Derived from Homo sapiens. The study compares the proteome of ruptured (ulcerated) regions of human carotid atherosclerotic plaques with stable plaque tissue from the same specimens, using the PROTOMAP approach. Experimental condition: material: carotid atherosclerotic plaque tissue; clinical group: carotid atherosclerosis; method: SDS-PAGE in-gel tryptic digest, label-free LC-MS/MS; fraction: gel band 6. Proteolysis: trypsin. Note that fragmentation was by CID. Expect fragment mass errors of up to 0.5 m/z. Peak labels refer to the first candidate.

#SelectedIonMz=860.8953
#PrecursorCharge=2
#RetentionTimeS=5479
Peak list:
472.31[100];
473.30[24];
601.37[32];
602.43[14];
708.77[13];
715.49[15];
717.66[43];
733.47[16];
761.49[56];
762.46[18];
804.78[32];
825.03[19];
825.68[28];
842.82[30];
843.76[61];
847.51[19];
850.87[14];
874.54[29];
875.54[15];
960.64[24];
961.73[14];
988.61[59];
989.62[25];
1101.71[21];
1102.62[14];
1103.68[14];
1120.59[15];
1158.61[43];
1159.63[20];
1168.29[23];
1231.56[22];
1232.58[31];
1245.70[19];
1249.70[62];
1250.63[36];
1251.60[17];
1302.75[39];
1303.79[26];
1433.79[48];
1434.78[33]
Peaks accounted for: y4 (472.31); y4 isotope (473.30); y5 (601.37); b7-18 (715.49); y13^2 (717.66); b7 (733.47); y6 (761.49); y6 isotope (762.46); y14^2 (804.78); b8 (847.51); y7 (874.54); y7 isotope (875.54); b9 (960.64); b9 isotope (961.73); y8 (988.61); y8 isotope (989.62); y9 (1101.71); b10-17 (1103.68); b10 (1120.59); y10 (1158.61); y10 isotope (1159.63); b11-18 (1231.56); y11 (1245.70); b11 (1249.70); b11 isotope (1250.63); y12 (1302.75); y12 isotope (1303.79); y13 (1433.79); y13 isotope (1434.78)
Candidate peptides:
- LC(pam)MGSGLNLC(cam)EPNNK, probability 0.90
Mods: propionamide on C2 and carbamidomethylation on C10; Elemental formula: C69H117N21O24S3; Precursor error: +1.0 ppm; Cleavages seen: 11 of 14; Organism: Homo sapiens; Order not fixed by the main ion series: P12-K15